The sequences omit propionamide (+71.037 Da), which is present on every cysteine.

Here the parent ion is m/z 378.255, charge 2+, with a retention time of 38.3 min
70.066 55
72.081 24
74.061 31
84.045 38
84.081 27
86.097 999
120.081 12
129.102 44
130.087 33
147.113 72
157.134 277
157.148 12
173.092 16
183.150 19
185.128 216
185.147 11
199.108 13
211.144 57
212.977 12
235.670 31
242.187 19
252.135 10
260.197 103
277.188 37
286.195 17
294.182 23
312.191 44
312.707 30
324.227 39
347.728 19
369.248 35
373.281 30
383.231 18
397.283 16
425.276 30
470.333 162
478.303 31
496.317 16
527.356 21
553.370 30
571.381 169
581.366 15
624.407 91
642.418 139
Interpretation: LATPLLK
Estimated confidence: 0.99
Alternatives: none in contention
PTMs: none
Protein match: Delta-1-pyrroline-5-carboxylate synthase (ALDH18A1, Q2KJH7)
Taxon: Bos taurus
Observed mass: 754.495 Da
Stretches of unproven order: none
Assigned peaks:
70.07 → imm. P
74.06 → imm. T
84.08 → imm. K-NH3
86.10 → imm. L/I
129.10 → y1-H2O
130.09 → y1-NH3
147.11 → y1
157.13 → a2
173.09 → AT internal
183.15 → PL-CO internal
185.13 → b2
199.11 → TP internal
211.14 → PL internal
235.67 → y4++
242.19 → y2-H2O
260.20 → y2
277.19 → y5-H2O++
286.20 → y5++
294.18 → TPL-H2O internal
312.19 → TPL internal
312.71 → y6-H2O++
324.23 → PLL internal
369.25 → precursor-H2O++
373.28 → y3
383.23 → b4
425.28 → TPLL internal
470.33 → y4
478.30 → b5-H2O
496.32 → b5
553.37 → y5-H2O
571.38 → y5
624.41 → y6-H2O
642.42 → y6

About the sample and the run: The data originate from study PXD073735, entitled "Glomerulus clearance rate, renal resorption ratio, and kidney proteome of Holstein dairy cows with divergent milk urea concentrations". organism=Bos taurus. Sample conditions: strain: German Holstein; material: kidney cortex and medulla; medium: total mixed ration, 15% crude protein. The proteins had been digested by trypsin. MS used: Q Exactive HF.